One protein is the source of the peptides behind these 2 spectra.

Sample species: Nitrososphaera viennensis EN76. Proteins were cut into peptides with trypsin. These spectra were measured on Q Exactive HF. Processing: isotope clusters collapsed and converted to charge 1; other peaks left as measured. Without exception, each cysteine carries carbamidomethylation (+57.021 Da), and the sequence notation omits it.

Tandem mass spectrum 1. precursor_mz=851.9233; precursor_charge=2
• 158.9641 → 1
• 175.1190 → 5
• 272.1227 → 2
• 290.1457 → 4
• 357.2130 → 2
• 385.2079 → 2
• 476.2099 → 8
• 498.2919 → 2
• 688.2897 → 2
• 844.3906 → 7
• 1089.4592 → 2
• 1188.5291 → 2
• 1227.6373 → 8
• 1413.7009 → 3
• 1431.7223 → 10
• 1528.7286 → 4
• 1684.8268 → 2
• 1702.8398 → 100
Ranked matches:
  VGDIIVFDRPDGEDR (confidence 99%)
Annotation:
y1 175.1190
y2 290.1457
y4 476.2099
y6 688.2897
y7 844.3906
y12 1431.7223
b3 272.1227
b4 385.2079
b5 498.2919
b11 1227.6373
b13 1413.7009
b14 1528.7286
y9-NH3 1089.4592
y10-NH3 1188.5291
a4 357.2130
prec 1702.8398

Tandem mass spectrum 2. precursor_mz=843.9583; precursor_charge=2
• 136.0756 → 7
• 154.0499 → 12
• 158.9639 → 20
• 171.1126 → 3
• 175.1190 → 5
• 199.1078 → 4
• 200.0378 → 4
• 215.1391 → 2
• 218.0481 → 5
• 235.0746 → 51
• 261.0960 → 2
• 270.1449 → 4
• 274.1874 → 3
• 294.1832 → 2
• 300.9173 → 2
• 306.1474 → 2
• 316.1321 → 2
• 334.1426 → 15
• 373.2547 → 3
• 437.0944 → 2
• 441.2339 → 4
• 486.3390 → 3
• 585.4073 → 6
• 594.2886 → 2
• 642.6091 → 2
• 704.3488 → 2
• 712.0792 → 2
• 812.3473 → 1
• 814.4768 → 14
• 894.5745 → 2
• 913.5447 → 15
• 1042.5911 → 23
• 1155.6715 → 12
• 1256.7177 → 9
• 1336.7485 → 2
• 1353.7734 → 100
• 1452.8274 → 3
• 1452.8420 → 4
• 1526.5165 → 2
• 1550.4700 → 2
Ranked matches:
  SM[Oxidation]VPTLEVNDVLVVR (confidence 99%)
Annotation:
y1 175.1190
y2 274.1874
y3 373.2547
y4 486.3390
y5 585.4073
y7 814.4768
y8 913.5447
y9 1042.5911
y10 1155.6715
y11 1256.7177
y12 1353.7734
y13 1452.8420
b2 235.0746
b3 334.1426
y12-NH3 1336.7485
b3-CH4SO 270.1449
b3-H2O 316.1321
a3 306.1474
int PT-CO 171.1126
int PT 199.1078
int TL 215.1391
int PTLE 441.2339

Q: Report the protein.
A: Putative signal peptidase I (NVIE_017480, A0A060HR70).

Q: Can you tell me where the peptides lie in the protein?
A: SMVPTLEVNDVLVVR (45-59), VGDIIVFDRPDGEDR (69-83).

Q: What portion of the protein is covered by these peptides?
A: Coverage 16% (30/188 residues).